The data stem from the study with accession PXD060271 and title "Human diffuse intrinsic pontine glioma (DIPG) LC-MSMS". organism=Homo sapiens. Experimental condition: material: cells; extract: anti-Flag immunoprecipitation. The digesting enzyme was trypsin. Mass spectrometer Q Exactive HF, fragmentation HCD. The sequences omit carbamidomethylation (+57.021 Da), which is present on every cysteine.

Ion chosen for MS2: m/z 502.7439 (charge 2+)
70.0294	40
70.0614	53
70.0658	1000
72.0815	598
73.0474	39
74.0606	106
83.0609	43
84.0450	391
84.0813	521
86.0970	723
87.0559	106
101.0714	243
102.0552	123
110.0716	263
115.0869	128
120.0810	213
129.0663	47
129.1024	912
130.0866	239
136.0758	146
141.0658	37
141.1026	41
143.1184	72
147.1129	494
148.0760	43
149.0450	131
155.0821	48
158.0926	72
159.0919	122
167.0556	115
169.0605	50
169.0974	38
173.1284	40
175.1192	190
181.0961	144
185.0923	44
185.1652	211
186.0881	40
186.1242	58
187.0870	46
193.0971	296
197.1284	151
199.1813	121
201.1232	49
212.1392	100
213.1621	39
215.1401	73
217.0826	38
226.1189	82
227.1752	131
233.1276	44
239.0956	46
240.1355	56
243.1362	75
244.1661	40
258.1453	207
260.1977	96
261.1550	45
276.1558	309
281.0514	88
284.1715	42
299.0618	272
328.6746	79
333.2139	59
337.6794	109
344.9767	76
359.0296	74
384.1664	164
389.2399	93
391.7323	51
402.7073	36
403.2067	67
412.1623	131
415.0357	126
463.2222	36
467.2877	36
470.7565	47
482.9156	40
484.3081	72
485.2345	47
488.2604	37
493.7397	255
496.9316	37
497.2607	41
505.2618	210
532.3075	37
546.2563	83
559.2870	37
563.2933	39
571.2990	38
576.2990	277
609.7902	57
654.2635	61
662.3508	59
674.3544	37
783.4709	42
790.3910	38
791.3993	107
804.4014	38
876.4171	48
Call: QGGWAGDSVK - 0.99
Modifications: none
Formula: C43H65N13O15
Error: +0.9 ppm
Observed mass: 1003.473 Da
Fragment annotation:
* 72.08 = V immonium
* 84.05 = Q-NH3 immonium
* 84.08 = K-NH3 immonium
* 101.07 = a1
* 129.10 = y1-H2O
* 130.09 = y1-NH3
* 147.11 = y1
* 158.09 = a2
* 159.09 = W immonium
* 169.06 = b2-NH3
* 186.09 = b2
* 333.21 = y3
* 412.16 = b4-NH3
* 493.74 = parent-H2O++
* 505.26 = y5
* 576.30 = y6
* 654.26 = b7-H2O
* 876.42 = y9